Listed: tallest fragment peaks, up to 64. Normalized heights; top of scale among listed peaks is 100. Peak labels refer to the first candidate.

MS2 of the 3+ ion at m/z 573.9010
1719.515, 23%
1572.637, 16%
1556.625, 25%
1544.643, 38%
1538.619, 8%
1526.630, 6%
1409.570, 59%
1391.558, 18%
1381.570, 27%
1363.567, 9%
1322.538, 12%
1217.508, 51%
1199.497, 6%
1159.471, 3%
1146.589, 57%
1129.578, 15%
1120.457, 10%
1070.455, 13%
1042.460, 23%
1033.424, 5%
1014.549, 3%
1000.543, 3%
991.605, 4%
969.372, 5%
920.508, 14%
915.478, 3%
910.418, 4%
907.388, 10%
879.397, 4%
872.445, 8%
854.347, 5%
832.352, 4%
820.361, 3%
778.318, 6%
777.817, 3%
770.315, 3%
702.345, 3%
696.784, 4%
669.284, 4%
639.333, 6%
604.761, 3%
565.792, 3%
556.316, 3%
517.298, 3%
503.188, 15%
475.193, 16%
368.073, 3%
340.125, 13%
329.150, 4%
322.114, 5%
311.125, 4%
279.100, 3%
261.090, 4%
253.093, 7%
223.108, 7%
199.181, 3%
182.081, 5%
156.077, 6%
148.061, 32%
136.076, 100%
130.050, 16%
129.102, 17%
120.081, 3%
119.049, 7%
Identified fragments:
- y1, 148.061
- y2, 311.125
- y5, 669.284
- y6, 832.352
- y9, 1033.424
- y10, 1120.457
- y11, 1217.508
- y14, 1556.625
- b4, 503.188
- b12, 1322.538
- b13, 1409.570
- b14, 1572.637
- y1-H2O, 130.050
- y11-H2O, 1199.497
- y14-H2O, 1538.619
- b13-H2O, 1391.558
- b14-H2O(2+), 777.817
- a2, 223.108
- a4, 475.193
- a13, 1381.570
- a14, 1544.643
- int DH, 253.093
- int SDH-H2O, 322.114
- int SDH, 340.125
- Imm-Y, 136.076
- b14-H2O(2+) 13C, 778.318
Best match: YSDHPSGGSYRDSYE, probability 0.99
Modifications: none
Molecular formula: C73H98N20O29
Calculated monoisotopic mass: 1718.6809 Da
Precursor mass error: +0.2 ppm
Backbone bonds with an ion: 9 of 14
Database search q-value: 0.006
Neutral mass: 1718.681 Da
Stretches of unproven order: S2-H4, G7-S9, R11-D12

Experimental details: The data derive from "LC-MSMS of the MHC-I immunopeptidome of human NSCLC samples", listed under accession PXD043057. Taxonomy: Homo sapiens. The sample: material: lung tumor tissue; clinical group: non-small cell lung carcinoma; extract: MHC class I immunoprecipitation (W6/32), eluted peptides. Peptides analyzed as is, no protease digest. Instrument: orbitrap.